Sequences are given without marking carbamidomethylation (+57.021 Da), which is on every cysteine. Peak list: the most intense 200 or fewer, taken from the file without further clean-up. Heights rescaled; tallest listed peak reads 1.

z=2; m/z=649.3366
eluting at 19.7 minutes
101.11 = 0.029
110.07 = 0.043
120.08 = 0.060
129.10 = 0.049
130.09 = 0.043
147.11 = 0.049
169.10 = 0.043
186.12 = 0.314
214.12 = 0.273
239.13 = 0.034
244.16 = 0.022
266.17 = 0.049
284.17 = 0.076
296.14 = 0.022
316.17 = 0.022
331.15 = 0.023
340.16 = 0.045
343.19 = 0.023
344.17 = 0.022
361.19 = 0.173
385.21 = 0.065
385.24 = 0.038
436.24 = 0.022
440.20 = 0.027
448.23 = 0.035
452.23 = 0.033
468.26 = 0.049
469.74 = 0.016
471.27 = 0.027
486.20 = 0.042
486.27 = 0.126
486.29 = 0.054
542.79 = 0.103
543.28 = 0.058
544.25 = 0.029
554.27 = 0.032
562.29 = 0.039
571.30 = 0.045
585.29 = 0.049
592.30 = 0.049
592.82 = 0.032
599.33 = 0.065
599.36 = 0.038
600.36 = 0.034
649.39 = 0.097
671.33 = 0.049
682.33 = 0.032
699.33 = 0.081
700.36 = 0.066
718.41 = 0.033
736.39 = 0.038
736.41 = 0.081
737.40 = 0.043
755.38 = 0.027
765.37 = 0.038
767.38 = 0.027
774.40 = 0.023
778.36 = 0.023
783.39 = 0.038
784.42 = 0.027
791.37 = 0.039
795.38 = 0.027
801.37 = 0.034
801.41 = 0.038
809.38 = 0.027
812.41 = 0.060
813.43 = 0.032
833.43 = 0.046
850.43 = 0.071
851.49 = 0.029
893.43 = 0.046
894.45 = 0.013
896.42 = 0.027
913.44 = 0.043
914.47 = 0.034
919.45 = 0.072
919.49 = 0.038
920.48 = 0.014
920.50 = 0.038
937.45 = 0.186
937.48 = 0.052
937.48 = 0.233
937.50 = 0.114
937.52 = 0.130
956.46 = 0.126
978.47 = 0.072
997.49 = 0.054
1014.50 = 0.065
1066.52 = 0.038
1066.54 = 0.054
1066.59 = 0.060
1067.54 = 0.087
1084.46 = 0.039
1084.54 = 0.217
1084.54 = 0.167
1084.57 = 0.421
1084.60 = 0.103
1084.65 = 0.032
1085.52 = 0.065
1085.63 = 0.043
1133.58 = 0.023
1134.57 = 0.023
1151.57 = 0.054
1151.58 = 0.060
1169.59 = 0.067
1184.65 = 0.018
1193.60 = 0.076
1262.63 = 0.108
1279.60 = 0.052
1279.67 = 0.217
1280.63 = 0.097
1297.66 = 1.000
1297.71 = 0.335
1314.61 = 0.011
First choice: NVFSNHLTTHK
Assignment confidence: secure, 99%
Matched intensity: 45% | Cleavages seen: 9 of 10 | Precursor neutral mass: 1296.659 Da | Stretches of unproven order: S4-N5
Peak labels: Imm-H (110.07), Imm-F (120.08), y1-H2O (129.10), y1-NH3 (130.09), y1 (147.11), a2 (186.12), b2 (214.12), y2 (284.17), internal TTH (340.16), b3 (361.19), y3 (385.21), b8-H2O 2+ (448.23), internal SNHL (452.23), y4-H2O (468.26), y4 (486.27), b5-H2O (544.25), y10 2+ (592.30), y5 (599.36), a6 (671.33), b6 (699.33), y6-H2O (718.41), y6 (736.41), b7-NH3 (795.38), b7 (812.41), y7-NH3 (833.43), b8-NH3 (896.42), b8 (913.44), y8-H2O (919.49), y8-H2O isotope (920.50), y8 (937.48), b9-NH3 (997.49), b9 (1014.50), y9-H2O (1066.54), y9-NH3 (1067.54), y9 (1084.54), b10 (1151.57), prec (1297.66)

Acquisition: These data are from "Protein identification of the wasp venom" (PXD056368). Descriptive proteome analysis of the venom of the wasp Vespa mandarinia, alongside peptidome and metabolome analyses, to catalogue venom proteins, toxic peptides and bioactive metabolites. This dataset has a single proteomics run and no comparison groups. Sample details: organism: Vespa mandarinia; material: venom sac (female wasp); extract: acetone-precipitated protein, SDS-PAGE in-gel tryptic digest. Enzymatic digestion was performed using trypsin. These spectra were measured on TripleTOF 5600+.